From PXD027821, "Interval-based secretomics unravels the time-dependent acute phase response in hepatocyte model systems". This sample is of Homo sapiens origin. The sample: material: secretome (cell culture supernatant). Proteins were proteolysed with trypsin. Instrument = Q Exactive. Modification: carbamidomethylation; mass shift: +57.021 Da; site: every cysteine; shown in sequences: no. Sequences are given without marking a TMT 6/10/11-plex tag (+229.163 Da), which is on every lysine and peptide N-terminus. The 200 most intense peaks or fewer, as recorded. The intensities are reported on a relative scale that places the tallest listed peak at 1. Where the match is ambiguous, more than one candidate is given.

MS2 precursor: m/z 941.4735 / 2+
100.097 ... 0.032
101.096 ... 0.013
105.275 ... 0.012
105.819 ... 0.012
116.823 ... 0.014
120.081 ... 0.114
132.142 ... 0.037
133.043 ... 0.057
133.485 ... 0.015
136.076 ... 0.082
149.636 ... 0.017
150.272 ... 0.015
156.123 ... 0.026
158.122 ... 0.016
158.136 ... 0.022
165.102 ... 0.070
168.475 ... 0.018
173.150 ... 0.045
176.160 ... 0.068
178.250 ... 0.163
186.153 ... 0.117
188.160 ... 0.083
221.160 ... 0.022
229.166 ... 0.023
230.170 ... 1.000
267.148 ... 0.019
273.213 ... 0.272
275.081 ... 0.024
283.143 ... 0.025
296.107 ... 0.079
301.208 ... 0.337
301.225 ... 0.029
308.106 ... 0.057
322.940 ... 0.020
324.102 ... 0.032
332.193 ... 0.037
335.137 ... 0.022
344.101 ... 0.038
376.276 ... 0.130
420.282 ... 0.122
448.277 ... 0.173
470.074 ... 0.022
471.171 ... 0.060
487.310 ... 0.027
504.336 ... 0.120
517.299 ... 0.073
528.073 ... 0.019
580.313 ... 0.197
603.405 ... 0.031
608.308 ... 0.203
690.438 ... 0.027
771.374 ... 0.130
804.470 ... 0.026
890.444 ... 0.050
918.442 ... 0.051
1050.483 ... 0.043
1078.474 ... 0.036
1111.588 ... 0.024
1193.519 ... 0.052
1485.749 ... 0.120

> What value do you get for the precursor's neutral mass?
Take the m/z, subtract 1.00728, multiply what remains by 2, and you get 1880.932 Da.

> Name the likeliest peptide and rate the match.
AFCYFCNSVQK
Reliability: 99%
Also possible: none

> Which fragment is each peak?
120.081 is F immonium; 133.043 is C(cam) immonium; 136.076 is Y immonium; 230.170 is tag ion; 273.213 is a1; 275.081 is internal-CN; 296.107 is internal-CY-CO; 301.208 is b1; 308.106 is internal-FC; 324.102 is internal-CY; 376.276 is y1; 420.282 is a2; 448.277 is b2; 471.171 is internal-FCY; 487.310 is y2-NH3; 504.336 is y2; 580.313 is a3; 603.405 is y3; 608.308 is b3; 690.438 is y4; 771.374 is b4; 890.444 is a5; 918.442 is b5; 1050.483 is a6; 1078.474 is b6; 1111.588 is y7

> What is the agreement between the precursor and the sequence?
With a calculated m/z of 941.4732, the error comes to +0.3 ppm.